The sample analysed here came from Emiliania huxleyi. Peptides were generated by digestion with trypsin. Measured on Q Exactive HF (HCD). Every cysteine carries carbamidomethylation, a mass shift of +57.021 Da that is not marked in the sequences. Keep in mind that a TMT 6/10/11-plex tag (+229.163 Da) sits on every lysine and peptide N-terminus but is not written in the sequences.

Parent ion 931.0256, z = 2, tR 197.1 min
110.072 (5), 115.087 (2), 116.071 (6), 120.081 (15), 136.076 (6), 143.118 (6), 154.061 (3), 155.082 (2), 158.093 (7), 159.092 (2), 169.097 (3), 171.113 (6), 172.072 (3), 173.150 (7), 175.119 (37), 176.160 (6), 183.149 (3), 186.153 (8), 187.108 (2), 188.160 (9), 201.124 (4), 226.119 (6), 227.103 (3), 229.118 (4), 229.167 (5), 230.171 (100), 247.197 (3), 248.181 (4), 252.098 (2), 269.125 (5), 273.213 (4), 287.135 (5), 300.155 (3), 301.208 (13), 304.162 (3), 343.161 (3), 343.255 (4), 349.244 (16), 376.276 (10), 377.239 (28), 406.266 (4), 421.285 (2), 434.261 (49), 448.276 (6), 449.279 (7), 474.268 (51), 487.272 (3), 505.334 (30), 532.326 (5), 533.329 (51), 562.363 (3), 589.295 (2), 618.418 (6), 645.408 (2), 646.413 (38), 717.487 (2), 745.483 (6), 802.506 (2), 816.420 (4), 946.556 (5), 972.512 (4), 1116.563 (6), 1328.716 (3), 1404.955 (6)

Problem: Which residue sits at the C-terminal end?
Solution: Arginine, written R.

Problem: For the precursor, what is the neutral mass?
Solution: 1860.037 Da, where the mass equals 2 times (m/z − 1.00728).

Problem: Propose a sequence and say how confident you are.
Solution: FGVLVGSGVGGLDAVER
Reliability: confident, 99%

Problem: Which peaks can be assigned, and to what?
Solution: imm F at 120.081, int GL-CO at 143.118, y1-NH3 at 158.093, int GL at 171.113, y1 at 175.119, int LD-CO at 201.124, int LD at 229.118, tag ion at 230.171, y2-NH3 at 287.135, int LDA at 300.155, y2 at 304.162, int GGLD at 343.161, a1 at 349.244, b1 at 377.239, a2 at 406.266, b2 at 434.261, y4 at 474.268, a3 at 505.334, b3 at 533.329, y5 at 589.295, a4 at 618.418, b4 at 646.413, a5 at 717.487, b5 at 745.483, b6 at 802.506, y8 at 816.420, b8 at 946.556, y10 at 972.512, y12 at 1116.563, y14 at 1328.716

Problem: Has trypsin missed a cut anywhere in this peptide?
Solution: The peptide contains none.

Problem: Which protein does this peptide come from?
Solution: Nodulation protein E (EMIHUDRAFT_415523, R1F3A0), residues 23 to 39.